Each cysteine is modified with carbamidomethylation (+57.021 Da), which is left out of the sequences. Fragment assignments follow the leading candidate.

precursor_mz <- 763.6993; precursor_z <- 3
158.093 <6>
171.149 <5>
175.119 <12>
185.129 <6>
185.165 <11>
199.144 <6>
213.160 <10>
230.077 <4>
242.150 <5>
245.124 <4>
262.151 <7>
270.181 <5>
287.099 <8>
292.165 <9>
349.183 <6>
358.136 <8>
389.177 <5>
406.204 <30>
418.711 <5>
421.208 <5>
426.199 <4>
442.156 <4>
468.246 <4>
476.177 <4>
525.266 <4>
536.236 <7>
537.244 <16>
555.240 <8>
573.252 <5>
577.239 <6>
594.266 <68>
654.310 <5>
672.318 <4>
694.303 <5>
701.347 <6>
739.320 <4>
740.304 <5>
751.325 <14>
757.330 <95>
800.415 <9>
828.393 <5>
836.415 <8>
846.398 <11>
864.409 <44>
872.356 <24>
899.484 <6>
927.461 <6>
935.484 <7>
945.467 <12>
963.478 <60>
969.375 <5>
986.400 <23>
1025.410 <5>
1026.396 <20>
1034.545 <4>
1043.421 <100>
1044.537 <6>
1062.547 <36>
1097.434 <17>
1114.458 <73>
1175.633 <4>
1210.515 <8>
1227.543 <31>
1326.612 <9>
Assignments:
175.119 → y1 +R
262.151 → y2 +S
349.183 → y3 +S
406.204 → y4 +G
537.244 → y5 +M
594.266 → y6 +G
757.330 → y7 +Y
872.356 → y8 +D
986.400 → y9 +N
1043.421 → y10 +G
1114.458 → y11 +A
1227.543 → y12 +L
1326.612 → y13 +V
292.165 → b2 +YK
421.208 → b3 +E
536.236 → b4 +D
694.303 → b6 +GT
751.325 → b7 +G
864.409 → b8 +L
963.478 → b9 +V
1062.547 → b10 +V
1175.633 → b11 +L
158.093 → y1-NH3
245.124 → y2-NH3
389.177 → y4-NH3
577.239 → y6-NH3
739.320 → y7-H2O
740.304 → y7-NH3
969.375 → y9-NH3
1025.410 → y10-H2O
1026.396 → y10-NH3
1097.434 → y11-NH3
1210.515 → y12-NH3
846.398 → b8-H2O
945.467 → b9-H2O
1044.537 → b10-H2O
836.415 → a8
935.484 → a9
1034.545 → a10
171.149 → int. VV-CO
185.129 → int. LA
185.165 → int. LV-CO
199.144 → int. VV
213.160 → int. LV
230.077 → int. ND
242.150 → int. LAG
270.181 → int. GLV
287.099 → int. GND
358.136 → int. AGND
Best hit: YKEDGTGLVVLAGNDYGMGSSR (almost certain)
Mods: none
Molecular formula: C97H153N27O35S
Theoretical neutral mass: 2288.0743 Da
Precursor mass error: +0.8 ppm
Explained intensity: 92%
Bond coverage: 19 of 21
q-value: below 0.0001
Protein match: Aconitate hydratase A (acnA, P63433)
Position in protein: 766-787
Precursor neutral mass: 2288.076 Da
Order not fixed by the main ion series: Y1-K2, G5-T6

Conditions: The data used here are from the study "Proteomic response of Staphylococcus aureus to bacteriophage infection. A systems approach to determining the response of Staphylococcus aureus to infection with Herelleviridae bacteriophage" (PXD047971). This one is from Staphylococcus aureus. Experimental condition: strain: SA191REV (sequence type 239); material: cells; medium: LB. Digestion enzyme: trypsin. Measurements were performed with Q Exactive HF as the instrument.